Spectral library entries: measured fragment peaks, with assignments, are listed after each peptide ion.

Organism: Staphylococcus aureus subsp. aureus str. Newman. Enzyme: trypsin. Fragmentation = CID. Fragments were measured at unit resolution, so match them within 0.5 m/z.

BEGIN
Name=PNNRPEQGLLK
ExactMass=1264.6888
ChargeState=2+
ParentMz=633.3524
# m/z,relative abundance,Ion
260.21,14.2,y2
373.01,9.4,
418.93,15.8,
430.33,13.0,y4
438.94,8.6,
447.52,15.4,
482.36,22.4,b4
486.73,17.6,
489.71,30.4,
490.32,19.1,
495.40,42.8,
503.91,44.6,b9++
516.39,9.1,
537.92,13.1,
540.32,9.3,
546.58,15.9,
549.34,9.1,
550.50,12.2,
551.21,11.1,
552.04,9.1,
558.36,17.0,y5
560.25,14.0,
569.26,17.9,
571.37,17.4,
572.62,20.4,
576.10,16.9,
580.88,39.8,
583.08,10.4,
584.82,8.9,y10++
589.14,21.5,
590.34,13.9,
597.25,99.6,
598.08,23.3,
601.47,34.7,
603.24,14.6,
612.37,17.2,
615.45,24.5,
616.35,22.5,
618.84,13.1,
622.11,10.8,
624.13,100.0,precursor-H2O++
625.01,85.5,
680.33,8.7,
693.48,13.0,
694.37,20.6,
708.49,23.7,b6
750.75,11.7,
755.89,13.5,
756.59,15.1,
768.20,14.7,
784.23,21.1,
836.44,21.1,b7
857.30,15.1,
876.87,9.9,
893.36,16.1,b8
908.64,8.8,
910.43,8.7,
1006.48,65.2,b9
1007.61,20.3,b9 13C
1054.71,9.1,y9
1119.59,66.8,b10
1120.70,20.0,b10 13C
1137.51,11.4,
1193.68,13.7,
END
Assignment confidence: 99%